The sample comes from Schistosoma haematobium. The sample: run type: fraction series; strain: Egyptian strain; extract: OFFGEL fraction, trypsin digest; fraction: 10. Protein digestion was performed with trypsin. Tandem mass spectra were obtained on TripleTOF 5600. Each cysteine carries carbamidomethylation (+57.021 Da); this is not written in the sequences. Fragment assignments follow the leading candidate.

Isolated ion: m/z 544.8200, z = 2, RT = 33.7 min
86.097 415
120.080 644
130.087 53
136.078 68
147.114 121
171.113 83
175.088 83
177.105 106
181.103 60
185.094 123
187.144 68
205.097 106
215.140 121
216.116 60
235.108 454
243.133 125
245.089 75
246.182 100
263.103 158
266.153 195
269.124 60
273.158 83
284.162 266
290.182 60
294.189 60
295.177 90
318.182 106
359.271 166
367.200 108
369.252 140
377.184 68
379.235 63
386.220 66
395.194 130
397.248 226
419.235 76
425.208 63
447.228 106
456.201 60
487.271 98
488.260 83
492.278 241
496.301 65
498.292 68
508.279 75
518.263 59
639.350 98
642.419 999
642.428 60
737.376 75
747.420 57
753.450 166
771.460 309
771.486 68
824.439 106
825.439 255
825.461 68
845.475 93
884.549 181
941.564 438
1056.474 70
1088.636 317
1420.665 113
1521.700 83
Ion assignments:
- imm(L/I), 86.10
- imm(F), 120.08
- y1-NH3, 130.09
- y1, 147.11
- internal-GI, 171.11
- a2, 177.11
- internal-PS, 185.09
- b2, 205.10
- internal-IE-CO, 215.14
- internal-IE, 243.13
- y2, 246.18
- internal-PSV-H2O, 266.15
- internal-PSV, 284.16
- a3, 290.18
- b3, 318.18
- y3, 359.27
- internal-PSVL, 397.25
- b4, 447.23
- y6, 642.42
- y7-H2O, 753.45
- y7, 771.46
- b8-H2O, 825.46
- y8, 884.55
- y9, 941.56
- parent, 1088.64
Peptide matches:
1. FGIEPSVLVK (0.99)
Modified residues: none
Bonds covered: 7 of 9
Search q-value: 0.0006
Residues whose order the peaks leave open: P5-V7